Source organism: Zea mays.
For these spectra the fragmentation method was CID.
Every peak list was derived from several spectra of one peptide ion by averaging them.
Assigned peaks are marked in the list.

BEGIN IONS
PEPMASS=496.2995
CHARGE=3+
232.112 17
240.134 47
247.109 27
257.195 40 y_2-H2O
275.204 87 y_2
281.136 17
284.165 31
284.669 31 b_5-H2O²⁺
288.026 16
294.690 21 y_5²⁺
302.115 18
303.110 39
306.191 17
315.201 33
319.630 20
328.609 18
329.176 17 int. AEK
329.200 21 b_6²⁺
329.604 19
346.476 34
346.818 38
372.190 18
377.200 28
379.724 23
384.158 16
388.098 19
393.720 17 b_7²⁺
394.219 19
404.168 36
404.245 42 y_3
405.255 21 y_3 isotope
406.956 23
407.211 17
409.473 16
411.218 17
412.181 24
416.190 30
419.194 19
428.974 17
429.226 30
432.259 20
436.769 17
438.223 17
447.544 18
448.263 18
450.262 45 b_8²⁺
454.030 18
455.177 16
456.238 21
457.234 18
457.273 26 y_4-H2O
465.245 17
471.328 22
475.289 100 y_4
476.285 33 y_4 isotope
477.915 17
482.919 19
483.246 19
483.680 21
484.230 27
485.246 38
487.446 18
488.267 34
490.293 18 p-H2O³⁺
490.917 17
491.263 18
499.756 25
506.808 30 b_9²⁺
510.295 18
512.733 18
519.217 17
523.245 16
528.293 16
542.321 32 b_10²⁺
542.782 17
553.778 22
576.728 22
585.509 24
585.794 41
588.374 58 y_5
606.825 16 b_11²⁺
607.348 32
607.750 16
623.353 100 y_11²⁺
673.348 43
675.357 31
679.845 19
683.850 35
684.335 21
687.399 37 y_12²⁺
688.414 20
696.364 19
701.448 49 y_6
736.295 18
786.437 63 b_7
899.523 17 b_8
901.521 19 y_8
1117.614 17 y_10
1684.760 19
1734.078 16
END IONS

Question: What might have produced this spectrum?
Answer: IKKSEAELLAEKK
Estimated probability: 99%

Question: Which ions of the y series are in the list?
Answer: y2, y3, y4, y5, y6, y8, y10, y11 and y12.

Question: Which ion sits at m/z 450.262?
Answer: The peak at m/z 450.262 comes from b_8²⁺, that is, the first 8 residues (IKKSEAEL), charge 2+.

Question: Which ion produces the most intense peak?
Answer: For m/z 475.289, the assignment is y_4: the last 4 residues (AEKK), charge 1+.

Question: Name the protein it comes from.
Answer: Malate dehydrogenase [NADP], chloroplastic (P15719), residues 395 to 407.